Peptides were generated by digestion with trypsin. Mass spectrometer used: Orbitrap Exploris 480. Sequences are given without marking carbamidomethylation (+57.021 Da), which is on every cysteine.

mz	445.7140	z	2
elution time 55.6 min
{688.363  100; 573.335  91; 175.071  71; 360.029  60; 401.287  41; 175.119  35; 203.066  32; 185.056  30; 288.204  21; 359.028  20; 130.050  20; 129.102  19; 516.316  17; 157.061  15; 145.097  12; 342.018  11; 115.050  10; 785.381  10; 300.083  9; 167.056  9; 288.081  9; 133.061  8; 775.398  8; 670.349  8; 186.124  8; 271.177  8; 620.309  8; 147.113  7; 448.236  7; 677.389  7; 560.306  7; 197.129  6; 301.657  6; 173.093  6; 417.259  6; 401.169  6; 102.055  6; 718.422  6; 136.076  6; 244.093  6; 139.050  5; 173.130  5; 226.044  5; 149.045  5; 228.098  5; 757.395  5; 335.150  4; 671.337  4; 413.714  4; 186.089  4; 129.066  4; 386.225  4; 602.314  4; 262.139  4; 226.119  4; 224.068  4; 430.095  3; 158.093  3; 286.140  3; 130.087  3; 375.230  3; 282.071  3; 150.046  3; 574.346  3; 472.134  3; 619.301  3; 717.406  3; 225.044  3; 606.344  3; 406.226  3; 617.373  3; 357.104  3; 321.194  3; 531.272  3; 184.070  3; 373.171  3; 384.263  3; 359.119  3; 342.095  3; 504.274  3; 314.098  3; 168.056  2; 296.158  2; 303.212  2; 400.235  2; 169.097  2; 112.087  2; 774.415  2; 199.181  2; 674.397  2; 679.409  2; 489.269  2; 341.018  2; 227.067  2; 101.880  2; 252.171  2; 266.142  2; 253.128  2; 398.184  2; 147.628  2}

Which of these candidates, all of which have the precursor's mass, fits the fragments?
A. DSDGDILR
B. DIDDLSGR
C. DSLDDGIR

The peptide is DSDGDILR (A). Match counts for b and y ions: 8 for A, 2 for B and 5 for C.

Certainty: almost certain, 99%
Fragment annotation: [(688.363, "y6"), (573.335, "y5"), (175.071, "a2"), (401.287, "y3"), (175.119, "y1"), (203.066, "b2"), (185.056, "b2-H2O"), (288.204, "y2"), (516.316, "y4"), (300.083, "b3-H2O"), (288.081, "DGD internal"), (775.398, "y7"), (670.349, "y6-H2O"), (271.177, "y2-NH3"), (401.169, "DGDI internal"), (671.337, "y6-NH3"), (158.093, "y1-NH3"), (286.140, "GDI internal"), (472.134, "b5-H2O"), (357.104, "b4-H2O"), (384.263, "y3-NH3"), (112.087, "Imm-R-NH3")]